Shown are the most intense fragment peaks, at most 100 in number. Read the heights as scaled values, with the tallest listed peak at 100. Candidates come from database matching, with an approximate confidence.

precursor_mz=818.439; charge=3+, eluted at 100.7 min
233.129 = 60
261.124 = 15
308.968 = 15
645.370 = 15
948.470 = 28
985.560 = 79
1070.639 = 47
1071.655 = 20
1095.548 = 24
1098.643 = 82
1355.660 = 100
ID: GRVVIFGAGAGLPYFSTDTVAAQR (confidence 0.60); another sequence or form (confidence 0.40)
Measured neutral mass: 2452.295 Da
Identified fragments: 233.129 [internal-PY-28] | 261.124 [internal-PY] | 645.370 [y6] | 948.470 [y9] | 985.560 [b11] | 1095.548 [y10] | 1098.643 [b12] | 1355.660 [y12]

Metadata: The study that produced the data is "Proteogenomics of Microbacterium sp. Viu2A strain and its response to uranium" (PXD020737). Sample organism: Microbacterium sp. The sample: strain: Viu2A. Proteins were digested with trypsin. What were the spectra measured on? Q Exactive HF.